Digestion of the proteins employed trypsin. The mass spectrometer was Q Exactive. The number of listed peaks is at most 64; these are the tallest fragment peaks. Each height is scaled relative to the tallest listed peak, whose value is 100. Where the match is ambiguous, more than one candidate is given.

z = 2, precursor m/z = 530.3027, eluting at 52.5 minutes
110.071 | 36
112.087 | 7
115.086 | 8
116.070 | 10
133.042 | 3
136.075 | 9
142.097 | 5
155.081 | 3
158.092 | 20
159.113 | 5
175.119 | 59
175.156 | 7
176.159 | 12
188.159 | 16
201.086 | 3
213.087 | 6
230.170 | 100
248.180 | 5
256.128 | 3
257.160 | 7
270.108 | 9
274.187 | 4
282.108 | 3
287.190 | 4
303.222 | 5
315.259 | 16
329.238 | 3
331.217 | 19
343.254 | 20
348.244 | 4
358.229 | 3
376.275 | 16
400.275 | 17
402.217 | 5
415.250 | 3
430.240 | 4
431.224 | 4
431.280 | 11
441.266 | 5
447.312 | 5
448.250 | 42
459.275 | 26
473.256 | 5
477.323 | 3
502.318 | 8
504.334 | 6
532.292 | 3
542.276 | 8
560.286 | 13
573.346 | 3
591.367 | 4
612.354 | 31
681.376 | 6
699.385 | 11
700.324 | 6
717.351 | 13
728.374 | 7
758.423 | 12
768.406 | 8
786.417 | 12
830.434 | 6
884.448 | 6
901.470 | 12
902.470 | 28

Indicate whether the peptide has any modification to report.
Affirmative: a TMT 6/10/11-plex tag on the N-terminus.

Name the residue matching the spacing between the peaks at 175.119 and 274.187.
The gap equals 99.068 and corresponds to valine (V), which has a residue mass of 99.068.

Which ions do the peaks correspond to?
intact tag at 230.17, y1 at 175.12, y4 at 448.25, b4 at 612.35, y1-NH3 at 158.09, b1 at 343.25, b2 at 400.28, a1 at 315.26, y7 at 717.35, b6 at 786.42, a6 at 758.42, b5 at 699.39, int. GPD at 270.11, b6-H2O at 768.41, R-NH3 immonium at 112.09, y2-NH3 at 257.16, b5-H2O at 681.38, y7-NH3 at 700.32, y2 at 274.19, y4-H2O at 430.24, y4-NH3 at 431.22

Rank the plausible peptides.
1. [+229.1629]-LGPDSSVR [99%]